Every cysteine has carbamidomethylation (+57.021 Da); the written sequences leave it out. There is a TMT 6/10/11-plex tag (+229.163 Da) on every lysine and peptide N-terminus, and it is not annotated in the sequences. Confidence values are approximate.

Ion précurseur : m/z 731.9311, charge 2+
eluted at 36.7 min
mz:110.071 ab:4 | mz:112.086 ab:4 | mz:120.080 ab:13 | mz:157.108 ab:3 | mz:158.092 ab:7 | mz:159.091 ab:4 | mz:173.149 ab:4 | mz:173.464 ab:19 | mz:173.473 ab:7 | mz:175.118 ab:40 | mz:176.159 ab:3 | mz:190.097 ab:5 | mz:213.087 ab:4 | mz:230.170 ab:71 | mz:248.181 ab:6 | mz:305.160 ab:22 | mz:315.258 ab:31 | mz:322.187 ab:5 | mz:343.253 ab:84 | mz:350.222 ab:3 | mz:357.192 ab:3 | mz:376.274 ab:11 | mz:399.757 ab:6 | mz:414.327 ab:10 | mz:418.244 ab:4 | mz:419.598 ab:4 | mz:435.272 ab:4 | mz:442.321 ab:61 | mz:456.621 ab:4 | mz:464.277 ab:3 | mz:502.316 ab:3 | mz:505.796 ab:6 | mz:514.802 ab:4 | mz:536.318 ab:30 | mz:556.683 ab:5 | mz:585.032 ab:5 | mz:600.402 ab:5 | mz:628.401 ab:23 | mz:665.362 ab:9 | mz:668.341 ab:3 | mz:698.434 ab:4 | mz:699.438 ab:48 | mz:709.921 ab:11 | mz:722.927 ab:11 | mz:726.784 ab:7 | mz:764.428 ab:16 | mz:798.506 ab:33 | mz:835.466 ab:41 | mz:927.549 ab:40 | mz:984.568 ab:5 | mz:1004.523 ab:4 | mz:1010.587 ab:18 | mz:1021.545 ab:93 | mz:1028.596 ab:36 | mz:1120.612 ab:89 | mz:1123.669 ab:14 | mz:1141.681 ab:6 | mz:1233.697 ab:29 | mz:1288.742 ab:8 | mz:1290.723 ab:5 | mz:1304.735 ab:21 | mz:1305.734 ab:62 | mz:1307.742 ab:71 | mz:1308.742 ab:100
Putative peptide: LVWAVETIFR
Chance of being right: 99%
Modifications: only the fixed ones
Chemical formula: C68[13C]4H112N15[15N]O16
Calculated mass: 1461.8547 Da
Error: -4.8 ppm
Explained intensity: 67%
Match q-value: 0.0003
From protein: Uncharacterized protein (CTHT_0052080, G0SDK2)
Neutral mass: 1461.848 Da
Residues whose order the peaks leave open: none
Peak identities:
ion	m/z
R-17 immonium	112.09
F immonium	120.08
y(1)-18	157.11
y(1)-17	158.09
W immonium	159.09
y(1)	175.12
whole tag	230.17
y(2)-17	305.16
a(1)	315.26
y(2)	322.19
b(1)	343.25
internal VWA	357.19
a(2)	414.33
y(3)	435.27
b(2)	442.32
y(4)	536.32
a(3)	600.40
b(3)	628.40
y(5)	665.36
b(4)	699.44
precursor-18^2+	722.93
y(6)	764.43
b(5)	798.51
y(7)	835.47
b(6)	927.55
y(8)-17	1004.52
b(7)-18	1010.59
y(8)	1021.55
b(7)	1028.60
y(9)	1120.61
b(8)-18	1123.67
b(8)	1141.68
b(9)	1288.74

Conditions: organism=Thermochaetoides thermophila. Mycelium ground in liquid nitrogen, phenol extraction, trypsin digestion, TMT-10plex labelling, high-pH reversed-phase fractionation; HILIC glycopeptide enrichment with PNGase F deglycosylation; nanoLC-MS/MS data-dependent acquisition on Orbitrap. Recorded for this sample: strain: CGMCC 3.17990; material: mycelium; medium: CCM medium; time: 3 days growth; temperature: 30, 50 and 55 °C mixed in one TMT set; fraction: 17. Proteolysis: trypsin. The spectra come from Q Exactive Plus, and fragmentation was by HCD.